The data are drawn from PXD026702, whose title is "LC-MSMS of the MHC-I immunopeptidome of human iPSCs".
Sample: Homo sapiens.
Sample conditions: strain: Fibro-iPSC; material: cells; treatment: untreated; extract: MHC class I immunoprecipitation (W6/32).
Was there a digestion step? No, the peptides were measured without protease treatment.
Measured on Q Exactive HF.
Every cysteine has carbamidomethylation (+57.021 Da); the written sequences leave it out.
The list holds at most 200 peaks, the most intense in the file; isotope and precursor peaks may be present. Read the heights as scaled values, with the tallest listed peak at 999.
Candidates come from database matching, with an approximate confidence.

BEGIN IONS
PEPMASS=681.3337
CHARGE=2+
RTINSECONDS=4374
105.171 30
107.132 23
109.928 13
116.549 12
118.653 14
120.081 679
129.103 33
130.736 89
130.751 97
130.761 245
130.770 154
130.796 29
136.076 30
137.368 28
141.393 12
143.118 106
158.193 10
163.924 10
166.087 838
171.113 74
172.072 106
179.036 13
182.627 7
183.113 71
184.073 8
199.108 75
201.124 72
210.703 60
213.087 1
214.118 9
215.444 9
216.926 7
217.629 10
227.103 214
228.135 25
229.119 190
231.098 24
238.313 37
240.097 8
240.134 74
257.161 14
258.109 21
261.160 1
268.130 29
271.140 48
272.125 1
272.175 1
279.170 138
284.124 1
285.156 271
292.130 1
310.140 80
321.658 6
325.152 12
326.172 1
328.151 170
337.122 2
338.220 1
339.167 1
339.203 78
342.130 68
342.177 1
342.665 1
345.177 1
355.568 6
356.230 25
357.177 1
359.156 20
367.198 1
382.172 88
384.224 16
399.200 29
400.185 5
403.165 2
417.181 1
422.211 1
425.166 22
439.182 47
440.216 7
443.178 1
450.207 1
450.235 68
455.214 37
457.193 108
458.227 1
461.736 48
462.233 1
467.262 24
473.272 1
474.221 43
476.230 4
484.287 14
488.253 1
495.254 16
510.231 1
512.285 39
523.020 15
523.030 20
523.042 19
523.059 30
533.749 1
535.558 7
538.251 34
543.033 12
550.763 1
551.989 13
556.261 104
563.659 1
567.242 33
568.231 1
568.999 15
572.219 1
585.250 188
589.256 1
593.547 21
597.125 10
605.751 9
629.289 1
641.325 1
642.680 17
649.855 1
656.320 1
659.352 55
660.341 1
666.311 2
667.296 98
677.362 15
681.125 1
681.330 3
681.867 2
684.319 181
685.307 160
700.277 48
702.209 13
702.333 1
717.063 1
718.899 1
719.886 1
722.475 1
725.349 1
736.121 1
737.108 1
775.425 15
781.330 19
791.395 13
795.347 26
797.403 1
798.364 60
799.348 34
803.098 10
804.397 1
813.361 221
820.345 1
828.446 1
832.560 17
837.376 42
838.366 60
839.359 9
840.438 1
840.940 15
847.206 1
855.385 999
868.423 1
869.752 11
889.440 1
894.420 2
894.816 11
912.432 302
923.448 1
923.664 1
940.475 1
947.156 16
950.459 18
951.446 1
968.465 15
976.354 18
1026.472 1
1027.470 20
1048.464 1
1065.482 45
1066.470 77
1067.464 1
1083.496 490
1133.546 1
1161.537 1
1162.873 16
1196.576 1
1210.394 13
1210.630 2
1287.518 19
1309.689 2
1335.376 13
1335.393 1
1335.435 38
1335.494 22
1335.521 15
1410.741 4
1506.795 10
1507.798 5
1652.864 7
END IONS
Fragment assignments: 166.087 -> y1 | 279.170 -> y2 | 450.235 -> y4 | 677.362 -> y6 | 1133.546 -> y10 | 229.119 -> b2 | 326.172 -> b3 | 455.214 -> b4 | 556.261 -> b5 | 685.307 -> b6 | 813.361 -> b7 | 912.432 -> b8 | 1026.472 -> b9 | 1083.496 -> b10 | 1196.576 -> b11 | 261.160 -> y2-18 | 660.341 -> y6-17 | 889.440 -> y8-18 | 538.251 -> b5-18 | 667.296 -> b6-18 | 795.347 -> b7-18 | 894.420 -> b8-18 | 1065.482 -> b10-18 | 1066.470 -> b10-17 | 201.124 -> a2 | 681.330 -> precursor^2 | 143.118 -> int GL-28 | 171.113 -> int GL | 172.072 -> int NG | 199.108 -> int PE-28 | 213.087 -> int DP | 214.118 -> int VN | 227.103 -> int PE | 228.135 -> int QV | 231.098 -> int ET | 240.097 -> int EQ-18 | 258.109 -> int EQ | 271.140 -> int VNG | 285.156 -> int NGL | 310.140 -> int PET-18 | 328.151 -> int PET | 339.167 -> int EQV-18 | 342.130 -> int DPE | 342.177 -> int QVN | 357.177 -> int EQV | 359.156 -> int TEQ | 384.224 -> int VNGL | 399.200 -> int QVNG | 443.178 -> int DPET | 457.193 -> int PETE | 458.227 -> int TEQV | 585.250 -> int PETEQ | 684.319 -> int PETEQV | 120.081 -> F immonium | 1067.464 -> b10-17 13C
Candidate: LDPETEQVNGLF
Reliability: 0.99
Modifications: none; Chemical formula: C60H92N14O22; Theoretical neutral mass: 1360.6511 Da; Error: +1.3 ppm; Matched intensity: 60%; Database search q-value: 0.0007; Organism: Homo sapiens; Measured neutral mass: 1360.653 Da; Stretches of unproven order: L1-D2